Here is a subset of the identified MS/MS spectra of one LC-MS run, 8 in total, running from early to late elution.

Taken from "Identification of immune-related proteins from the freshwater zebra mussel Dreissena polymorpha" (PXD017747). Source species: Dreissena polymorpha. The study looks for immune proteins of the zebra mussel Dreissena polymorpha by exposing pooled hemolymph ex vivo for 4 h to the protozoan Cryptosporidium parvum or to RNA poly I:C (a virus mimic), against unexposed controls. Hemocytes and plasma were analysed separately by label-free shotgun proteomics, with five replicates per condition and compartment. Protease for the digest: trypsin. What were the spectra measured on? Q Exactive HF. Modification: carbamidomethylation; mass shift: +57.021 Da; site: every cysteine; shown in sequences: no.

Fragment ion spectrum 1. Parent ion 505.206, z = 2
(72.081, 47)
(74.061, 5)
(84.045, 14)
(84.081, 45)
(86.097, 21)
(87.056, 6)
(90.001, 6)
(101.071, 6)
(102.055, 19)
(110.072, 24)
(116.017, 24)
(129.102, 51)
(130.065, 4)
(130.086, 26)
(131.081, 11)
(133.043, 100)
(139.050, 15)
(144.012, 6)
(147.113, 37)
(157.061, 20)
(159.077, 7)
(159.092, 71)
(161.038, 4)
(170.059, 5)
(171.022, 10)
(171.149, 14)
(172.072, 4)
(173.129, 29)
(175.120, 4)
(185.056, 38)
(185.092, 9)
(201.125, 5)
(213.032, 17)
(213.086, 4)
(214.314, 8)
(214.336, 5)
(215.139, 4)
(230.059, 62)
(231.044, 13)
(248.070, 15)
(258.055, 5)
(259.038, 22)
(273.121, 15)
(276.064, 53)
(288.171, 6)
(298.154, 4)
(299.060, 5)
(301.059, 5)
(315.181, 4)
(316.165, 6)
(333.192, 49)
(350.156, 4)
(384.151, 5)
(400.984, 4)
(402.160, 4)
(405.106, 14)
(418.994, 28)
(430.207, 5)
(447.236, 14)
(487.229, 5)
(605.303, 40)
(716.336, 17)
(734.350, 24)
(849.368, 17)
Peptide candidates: {"CDETGNWK": "99%"}
Annotation:
(72.081, 47) unknown
(74.061, 5) imm(T)
(84.045, 14) imm(E-18)
(84.081, 45) imm(K-17)
(86.097, 21) unknown
(87.056, 6) imm(N)
(90.001, 6) unknown
(101.071, 6) unknown
(102.055, 19) imm(E)
(110.072, 24) unknown
(116.017, 24) unknown
(129.102, 51) y1-18
(130.065, 4) unknown
(130.086, 26) y1-17
(131.081, 11) internal-TG-28
(133.043, 100) a1
(139.050, 15) unknown
(144.012, 6) unknown
(147.113, 37) y1
(157.061, 20) unknown
(159.077, 7) internal-TG
(159.092, 71) imm(W)
(161.038, 4) unknown
(170.059, 5) unknown
(171.022, 10) unknown
(171.149, 14) unknown
(172.072, 4) internal-GN
(173.129, 29) unknown
(175.120, 4) unknown
(185.056, 38) unknown
(185.092, 9) unknown
(201.125, 5) unknown
(213.032, 17) unknown
(213.086, 4) unknown
(214.314, 8) unknown
(214.336, 5) unknown
(215.139, 4) unknown
(230.059, 62) unknown
(231.044, 13) unknown
(248.070, 15) a2
(258.055, 5) b2-18
(259.038, 22) unknown
(273.121, 15) internal-TGN
(276.064, 53) b2
(288.171, 6) unknown
(298.154, 4) unknown
(299.060, 5) unknown
(301.059, 5) unknown
(315.181, 4) y2-18
(316.165, 6) y2-17
(333.192, 49) y2
(350.156, 4) unknown
(384.151, 5) unknown
(400.984, 4) unknown
(402.160, 4) internal-ETGN
(405.106, 14) b3
(418.994, 28) unknown
(430.207, 5) y3-17
(447.236, 14) y3
(487.229, 5) y4-17
(605.303, 40) y5
(716.336, 17) y6-18
(734.350, 24) y6
(849.368, 17) y7

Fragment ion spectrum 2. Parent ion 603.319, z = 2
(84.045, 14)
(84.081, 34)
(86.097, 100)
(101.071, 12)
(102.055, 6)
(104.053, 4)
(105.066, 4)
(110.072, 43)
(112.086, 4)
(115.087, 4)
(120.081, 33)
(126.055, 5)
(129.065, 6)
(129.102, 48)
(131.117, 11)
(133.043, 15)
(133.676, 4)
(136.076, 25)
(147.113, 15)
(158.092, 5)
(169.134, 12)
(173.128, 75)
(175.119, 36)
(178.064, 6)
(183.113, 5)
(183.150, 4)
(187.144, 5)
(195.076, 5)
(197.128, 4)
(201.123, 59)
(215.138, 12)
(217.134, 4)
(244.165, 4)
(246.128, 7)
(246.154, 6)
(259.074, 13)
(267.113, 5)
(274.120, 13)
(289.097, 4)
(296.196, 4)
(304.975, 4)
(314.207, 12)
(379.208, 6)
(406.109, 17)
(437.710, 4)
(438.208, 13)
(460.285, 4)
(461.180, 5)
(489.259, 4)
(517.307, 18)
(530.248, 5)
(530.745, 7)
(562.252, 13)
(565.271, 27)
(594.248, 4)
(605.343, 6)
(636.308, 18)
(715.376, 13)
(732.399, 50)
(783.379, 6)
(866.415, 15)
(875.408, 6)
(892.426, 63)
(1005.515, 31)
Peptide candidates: {"SLLCQSGTIAR": "99%"}
Annotation:
(84.045, 14) imm(Q-17)
(84.081, 34) unknown
(86.097, 100) imm(L/I)
(101.071, 12) imm(Q)
(102.055, 6) unknown
(104.053, 4) unknown
(105.066, 4) unknown
(110.072, 43) unknown
(112.086, 4) imm(R-17)
(115.087, 4) unknown
(120.081, 33) unknown
(126.055, 5) unknown
(129.065, 6) unknown
(129.102, 48) unknown
(131.117, 11) unknown
(133.043, 15) imm(C(cam))
(133.676, 4) unknown
(136.076, 25) unknown
(147.113, 15) unknown
(158.092, 5) y1-17
(169.134, 12) unknown
(173.128, 75) a2
(175.119, 36) y1
(178.064, 6) unknown
(183.113, 5) b2-18
(183.150, 4) unknown
(187.144, 5) internal-TI-28
(195.076, 5) unknown
(197.128, 4) internal-TI-18
(201.123, 59) b2
(215.138, 12) internal-TI
(217.134, 4) unknown
(244.165, 4) unknown
(246.128, 7) internal-LC-28
(246.154, 6) y2
(259.074, 13) unknown
(267.113, 5) unknown
(274.120, 13) internal-LC
(289.097, 4) internal-CQ
(296.196, 4) b3-18
(304.975, 4) unknown
(314.207, 12) b3
(379.208, 6) unknown
(406.109, 17) unknown
(437.710, 4) y8-18^2
(438.208, 13) y8-17^2
(460.285, 4) y4
(461.180, 5) unknown
(489.259, 4) unknown
(517.307, 18) y5
(530.248, 5) unknown
(530.745, 7) unknown
(562.252, 13) unknown
(565.271, 27) unknown
(594.248, 4) unknown
(605.343, 6) unknown
(636.308, 18) unknown
(715.376, 13) y7-17
(732.399, 50) y7
(783.379, 6) unknown
(866.415, 15) unknown
(875.408, 6) y8-17
(892.426, 63) y8
(1005.515, 31) y9

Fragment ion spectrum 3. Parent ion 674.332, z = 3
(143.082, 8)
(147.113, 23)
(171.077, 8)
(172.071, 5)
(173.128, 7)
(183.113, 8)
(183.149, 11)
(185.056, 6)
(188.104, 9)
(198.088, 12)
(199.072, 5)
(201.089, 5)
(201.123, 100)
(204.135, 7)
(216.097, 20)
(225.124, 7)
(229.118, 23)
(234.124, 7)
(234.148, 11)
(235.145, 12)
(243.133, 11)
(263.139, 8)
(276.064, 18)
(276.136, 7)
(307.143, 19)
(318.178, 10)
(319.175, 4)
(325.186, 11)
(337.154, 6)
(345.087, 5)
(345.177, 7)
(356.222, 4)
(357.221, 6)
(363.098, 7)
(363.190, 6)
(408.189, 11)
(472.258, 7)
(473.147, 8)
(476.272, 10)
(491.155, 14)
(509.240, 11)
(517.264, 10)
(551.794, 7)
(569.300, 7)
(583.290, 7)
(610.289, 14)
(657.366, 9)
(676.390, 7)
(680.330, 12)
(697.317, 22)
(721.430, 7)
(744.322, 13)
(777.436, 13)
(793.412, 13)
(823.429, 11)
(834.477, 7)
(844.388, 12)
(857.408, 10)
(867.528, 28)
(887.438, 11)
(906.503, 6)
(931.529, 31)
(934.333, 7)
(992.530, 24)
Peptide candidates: {"CDSQPINFQPPTTM(ox)IKK": "90%"}
Annotation:
(143.082, 8) unknown
(147.113, 23) y1
(171.077, 8) unknown
(172.071, 5) unknown
(173.128, 7) unknown
(183.113, 8) unknown
(183.149, 11) unknown
(185.056, 6) unknown
(188.104, 9) unknown
(198.088, 12) unknown
(199.072, 5) unknown
(201.089, 5) unknown
(201.123, 100) unknown
(204.135, 7) unknown
(216.097, 20) unknown
(225.124, 7) unknown
(229.118, 23) unknown
(234.124, 7) unknown
(234.148, 11) unknown
(235.145, 12) unknown
(243.133, 11) unknown
(263.139, 8) unknown
(276.064, 18) b2
(276.136, 7) unknown
(307.143, 19) unknown
(318.178, 10) unknown
(319.175, 4) unknown
(325.186, 11) unknown
(337.154, 6) unknown
(345.087, 5) b3-18
(345.177, 7) unknown
(356.222, 4) unknown
(357.221, 6) unknown
(363.098, 7) b3
(363.190, 6) unknown
(408.189, 11) unknown
(472.258, 7) unknown
(473.147, 8) b4-18
(476.272, 10) unknown
(491.155, 14) b4
(509.240, 11) unknown
(517.264, 10) unknown
(551.794, 7) unknown
(569.300, 7) unknown
(583.290, 7) unknown
(610.289, 14) unknown
(657.366, 9) unknown
(676.390, 7) unknown
(680.330, 12) unknown
(697.317, 22) unknown
(721.430, 7) unknown
(744.322, 13) unknown
(777.436, 13) unknown
(793.412, 13) unknown
(823.429, 11) unknown
(834.477, 7) y7
(844.388, 12) unknown
(857.408, 10) unknown
(867.528, 28) y8-64
(887.438, 11) unknown
(906.503, 6) unknown
(931.529, 31) y8
(934.333, 7) unknown
(992.530, 24) unknown

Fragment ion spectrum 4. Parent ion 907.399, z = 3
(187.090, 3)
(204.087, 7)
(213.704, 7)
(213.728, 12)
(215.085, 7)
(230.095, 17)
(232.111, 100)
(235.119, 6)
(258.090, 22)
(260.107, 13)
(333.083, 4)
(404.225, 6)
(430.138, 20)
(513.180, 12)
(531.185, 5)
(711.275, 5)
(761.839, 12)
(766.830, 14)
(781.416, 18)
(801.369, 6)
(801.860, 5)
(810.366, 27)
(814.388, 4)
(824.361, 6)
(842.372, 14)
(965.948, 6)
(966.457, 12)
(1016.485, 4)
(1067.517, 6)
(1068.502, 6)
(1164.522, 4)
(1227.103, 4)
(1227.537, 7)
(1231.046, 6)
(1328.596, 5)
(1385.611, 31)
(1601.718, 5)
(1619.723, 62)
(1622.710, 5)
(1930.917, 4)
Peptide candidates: {"CVPCGDTPTIPHGTCGGGDYTIGATR": "90%"}
Annotation:
(187.090, 3) unknown
(204.087, 7) unknown
(213.704, 7) unknown
(213.728, 12) unknown
(215.085, 7) unknown
(230.095, 17) internal-PC-28
(232.111, 100) a2
(235.119, 6) internal-PH
(258.090, 22) internal-PC
(260.107, 13) b2
(333.083, 4) internal-CGD
(404.225, 6) y4
(430.138, 20) internal-PCGD
(513.180, 12) unknown
(531.185, 5) internal-PCGDT
(711.275, 5) unknown
(761.839, 12) y15^2
(766.830, 14) unknown
(781.416, 18) y7
(801.369, 6) y16-18^2
(801.860, 5) y16-17^2
(810.366, 27) y16^2
(814.388, 4) unknown
(824.361, 6) unknown
(842.372, 14) unknown
(965.948, 6) y19^2
(966.457, 12) y19^2 13C
(1016.485, 4) y20^2
(1067.517, 6) y11
(1068.502, 6) unknown
(1164.522, 4) unknown
(1227.103, 4) unknown
(1227.537, 7) y12
(1231.046, 6) y24^2
(1328.596, 5) y13
(1385.611, 31) y14
(1601.718, 5) y16-18
(1619.723, 62) y16
(1622.710, 5) unknown
(1930.917, 4) y19

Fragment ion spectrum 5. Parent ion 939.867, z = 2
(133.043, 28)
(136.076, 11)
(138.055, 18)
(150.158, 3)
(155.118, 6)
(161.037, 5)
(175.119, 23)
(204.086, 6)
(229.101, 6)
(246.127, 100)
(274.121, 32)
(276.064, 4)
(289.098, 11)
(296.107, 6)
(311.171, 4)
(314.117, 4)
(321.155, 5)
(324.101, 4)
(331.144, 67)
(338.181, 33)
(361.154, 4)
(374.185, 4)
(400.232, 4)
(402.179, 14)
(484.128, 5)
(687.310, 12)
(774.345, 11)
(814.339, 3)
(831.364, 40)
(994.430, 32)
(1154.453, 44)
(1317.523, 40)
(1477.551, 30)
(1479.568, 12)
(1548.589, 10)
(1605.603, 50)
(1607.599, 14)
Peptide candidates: {"CLGACYCYGSGYEYR": "99%"}
Annotation:
(133.043, 28) a1
(136.076, 11) imm(Y)
(138.055, 18) unknown
(150.158, 3) unknown
(155.118, 6) unknown
(161.037, 5) unknown
(175.119, 23) y1
(204.086, 6) unknown
(229.101, 6) unknown
(246.127, 100) a2
(274.121, 32) b2
(276.064, 4) unknown
(289.098, 11) internal-GAC
(296.107, 6) internal-CY-28
(311.171, 4) unknown
(314.117, 4) unknown
(321.155, 5) y2-17
(324.101, 4) internal-CY
(331.144, 67) b3
(338.181, 33) y2
(361.154, 4) unknown
(374.185, 4) a4
(400.232, 4) unknown
(402.179, 14) b4
(484.128, 5) internal-CYC
(687.310, 12) y5
(774.345, 11) y6
(814.339, 3) y7-17
(831.364, 40) y7
(994.430, 32) y8
(1154.453, 44) y9
(1317.523, 40) y10
(1477.551, 30) y11
(1479.568, 12) unknown
(1548.589, 10) y12
(1605.603, 50) y13
(1607.599, 14) unknown

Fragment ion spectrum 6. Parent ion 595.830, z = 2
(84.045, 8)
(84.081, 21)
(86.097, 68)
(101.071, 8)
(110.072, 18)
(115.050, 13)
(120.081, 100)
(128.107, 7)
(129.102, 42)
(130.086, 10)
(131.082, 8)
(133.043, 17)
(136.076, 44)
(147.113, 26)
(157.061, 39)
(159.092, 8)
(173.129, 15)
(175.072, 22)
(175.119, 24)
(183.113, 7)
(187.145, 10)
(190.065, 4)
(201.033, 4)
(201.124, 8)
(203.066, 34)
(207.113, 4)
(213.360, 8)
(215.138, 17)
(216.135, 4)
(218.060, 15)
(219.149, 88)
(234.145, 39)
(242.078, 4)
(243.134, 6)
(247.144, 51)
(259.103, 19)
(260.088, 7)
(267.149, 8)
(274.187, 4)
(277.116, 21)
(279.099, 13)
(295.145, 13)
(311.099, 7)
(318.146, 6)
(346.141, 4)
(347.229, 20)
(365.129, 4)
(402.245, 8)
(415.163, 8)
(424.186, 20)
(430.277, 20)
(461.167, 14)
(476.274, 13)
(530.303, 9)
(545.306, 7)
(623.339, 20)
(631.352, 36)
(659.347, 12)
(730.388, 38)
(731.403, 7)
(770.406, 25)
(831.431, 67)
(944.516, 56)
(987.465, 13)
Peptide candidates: {"FVITANDLAAR": "99%"}
Annotation:
(84.045, 8) unknown
(84.081, 21) unknown
(86.097, 68) imm(L/I)
(101.071, 8) unknown
(110.072, 18) unknown
(115.050, 13) unknown
(120.081, 100) imm(F)
(128.107, 7) unknown
(129.102, 42) unknown
(130.086, 10) unknown
(131.082, 8) unknown
(133.043, 17) unknown
(136.076, 44) unknown
(147.113, 26) unknown
(157.061, 39) unknown
(159.092, 8) unknown
(173.129, 15) unknown
(175.072, 22) unknown
(175.119, 24) y1
(183.113, 7) unknown
(187.145, 10) internal-IT-28
(190.065, 4) unknown
(201.033, 4) unknown
(201.124, 8) unknown
(203.066, 34) unknown
(207.113, 4) unknown
(213.360, 8) unknown
(215.138, 17) internal-IT
(216.135, 4) unknown
(218.060, 15) unknown
(219.149, 88) a2
(234.145, 39) unknown
(242.078, 4) unknown
(243.134, 6) unknown
(247.144, 51) b2
(259.103, 19) unknown
(260.088, 7) unknown
(267.149, 8) unknown
(274.187, 4) unknown
(277.116, 21) unknown
(279.099, 13) unknown
(295.145, 13) unknown
(311.099, 7) unknown
(318.146, 6) unknown
(346.141, 4) unknown
(347.229, 20) unknown
(365.129, 4) unknown
(402.245, 8) unknown
(415.163, 8) unknown
(424.186, 20) unknown
(430.277, 20) y4
(461.167, 14) unknown
(476.274, 13) unknown
(530.303, 9) unknown
(545.306, 7) y5
(623.339, 20) unknown
(631.352, 36) unknown
(659.347, 12) y6
(730.388, 38) y7
(731.403, 7) unknown
(770.406, 25) unknown
(831.431, 67) y8
(944.516, 56) y9
(987.465, 13) unknown
Probable second peptide in the scan: SDGCFFEISK (2+), giving y1 147.113, b2 203.066, y2 234.145, b3 260.088, y3 347.229, y4 476.274, y5 623.339, y6 770.406, y8 987.465

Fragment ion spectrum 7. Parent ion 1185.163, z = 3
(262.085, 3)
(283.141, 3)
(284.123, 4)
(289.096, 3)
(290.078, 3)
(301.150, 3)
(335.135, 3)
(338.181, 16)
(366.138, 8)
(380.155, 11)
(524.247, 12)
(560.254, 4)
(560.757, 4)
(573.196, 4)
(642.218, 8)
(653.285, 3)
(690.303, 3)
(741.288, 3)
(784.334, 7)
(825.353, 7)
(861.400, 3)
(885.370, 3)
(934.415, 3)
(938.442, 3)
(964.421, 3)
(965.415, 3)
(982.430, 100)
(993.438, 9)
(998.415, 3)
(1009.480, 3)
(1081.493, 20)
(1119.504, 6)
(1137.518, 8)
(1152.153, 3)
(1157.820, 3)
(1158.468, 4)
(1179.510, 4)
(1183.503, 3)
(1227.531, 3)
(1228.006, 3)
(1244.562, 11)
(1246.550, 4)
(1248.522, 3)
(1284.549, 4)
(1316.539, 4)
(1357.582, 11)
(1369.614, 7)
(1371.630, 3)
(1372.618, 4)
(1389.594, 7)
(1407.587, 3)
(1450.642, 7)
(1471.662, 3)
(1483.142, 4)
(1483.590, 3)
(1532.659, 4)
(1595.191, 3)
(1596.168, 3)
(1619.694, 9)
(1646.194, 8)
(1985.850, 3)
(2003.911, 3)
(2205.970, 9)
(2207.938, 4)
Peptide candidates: {"QATCESVFNNDRTM(ox)TYSCQYVPTMEGEYR": "90%"}
Annotation:
(262.085, 3) internal-TC
(283.141, 3) b3-18
(284.123, 4) b3-17
(289.096, 3) internal-CQ
(290.078, 3) internal-CE
(301.150, 3) b3
(335.135, 3) unknown
(338.181, 16) y2
(366.138, 8) unknown
(380.155, 11) unknown
(524.247, 12) y4
(560.254, 4) unknown
(560.757, 4) unknown
(573.196, 4) b5-17
(642.218, 8) unknown
(653.285, 3) y5
(690.303, 3) unknown
(741.288, 3) unknown
(784.334, 7) y6
(825.353, 7) unknown
(861.400, 3) unknown
(885.370, 3) y7
(934.415, 3) unknown
(938.442, 3) unknown
(964.421, 3) y8-18
(965.415, 3) y8-17
(982.430, 100) y8
(993.438, 9) unknown
(998.415, 3) unknown
(1009.480, 3) unknown
(1081.493, 20) y9
(1119.504, 6) unknown
(1137.518, 8) unknown
(1152.153, 3) unknown
(1157.820, 3) unknown
(1158.468, 4) unknown
(1179.510, 4) precursor-17^3
(1183.503, 3) unknown
(1227.531, 3) y10-17
(1228.006, 3) b20-18^2
(1244.562, 11) y10
(1246.550, 4) unknown
(1248.522, 3) unknown
(1284.549, 4) unknown
(1316.539, 4) unknown
(1357.582, 11) y22-64^2
(1369.614, 7) unknown
(1371.630, 3) unknown
(1372.618, 4) y11
(1389.594, 7) y22^2
(1407.587, 3) unknown
(1450.642, 7) unknown
(1471.662, 3) unknown
(1483.142, 4) unknown
(1483.590, 3) unknown
(1532.659, 4) y12
(1595.191, 3) unknown
(1596.168, 3) unknown
(1619.694, 9) y13
(1646.194, 8) unknown
(1985.850, 3) unknown
(2003.911, 3) unknown
(2205.970, 9) unknown
(2207.938, 4) unknown

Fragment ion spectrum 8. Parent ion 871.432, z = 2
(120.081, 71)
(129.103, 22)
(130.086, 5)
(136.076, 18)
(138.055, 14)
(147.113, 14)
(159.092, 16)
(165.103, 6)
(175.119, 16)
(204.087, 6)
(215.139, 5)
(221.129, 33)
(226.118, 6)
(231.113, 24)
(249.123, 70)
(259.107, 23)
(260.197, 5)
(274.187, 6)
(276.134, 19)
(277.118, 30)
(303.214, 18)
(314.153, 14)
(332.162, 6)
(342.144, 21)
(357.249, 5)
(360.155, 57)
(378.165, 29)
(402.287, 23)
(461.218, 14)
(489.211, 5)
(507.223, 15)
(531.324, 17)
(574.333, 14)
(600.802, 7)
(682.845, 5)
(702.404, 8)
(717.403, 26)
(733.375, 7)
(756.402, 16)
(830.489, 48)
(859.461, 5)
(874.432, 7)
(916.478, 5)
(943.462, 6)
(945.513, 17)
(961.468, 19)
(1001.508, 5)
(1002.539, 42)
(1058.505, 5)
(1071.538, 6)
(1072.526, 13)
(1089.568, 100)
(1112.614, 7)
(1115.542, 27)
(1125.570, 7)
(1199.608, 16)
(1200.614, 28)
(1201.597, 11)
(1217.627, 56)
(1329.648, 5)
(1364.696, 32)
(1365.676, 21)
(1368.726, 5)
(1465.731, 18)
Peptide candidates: {"EFTFQSGDLWEVRK": "99%"}
Annotation:
(120.081, 71) imm(F)
(129.103, 22) y1-18
(130.086, 5) y1-17
(136.076, 18) unknown
(138.055, 14) unknown
(147.113, 14) y1
(159.092, 16) imm(W)
(165.103, 6) unknown
(175.119, 16) unknown
(204.087, 6) unknown
(215.139, 5) unknown
(221.129, 33) unknown
(226.118, 6) unknown
(231.113, 24) unknown
(249.123, 70) a2
(259.107, 23) b2-18
(260.197, 5) unknown
(274.187, 6) unknown
(276.134, 19) internal-FQ
(277.118, 30) b2
(303.214, 18) y2
(314.153, 14) unknown
(332.162, 6) unknown
(342.144, 21) unknown
(357.249, 5) unknown
(360.155, 57) b3-18
(378.165, 29) b3
(402.287, 23) y3
(461.218, 14) unknown
(489.211, 5) unknown
(507.223, 15) b4-18
(531.324, 17) y4
(574.333, 14) unknown
(600.802, 7) y10-17^2
(682.845, 5) y11^2
(702.404, 8) unknown
(717.403, 26) y5
(733.375, 7) y12^2
(756.402, 16) unknown
(830.489, 48) y6
(859.461, 5) unknown
(874.432, 7) unknown
(916.478, 5) unknown
(943.462, 6) unknown
(945.513, 17) y7
(961.468, 19) unknown
(1001.508, 5) unknown
(1002.539, 42) y8
(1058.505, 5) unknown
(1071.538, 6) unknown
(1072.526, 13) unknown
(1089.568, 100) y9
(1112.614, 7) unknown
(1115.542, 27) unknown
(1125.570, 7) unknown
(1199.608, 16) y10-18
(1200.614, 28) unknown
(1201.597, 11) unknown
(1217.627, 56) y10
(1329.648, 5) unknown
(1364.696, 32) y11
(1365.676, 21) unknown
(1368.726, 5) unknown
(1465.731, 18) y12
Probable second peptide in the scan: TIYHLQPSGQFIIGGPQSDAGLTGR (3+), giving y1 175.119, b2 215.139, y6 574.333, b6 756.402, y12 1115.542, b10 1125.570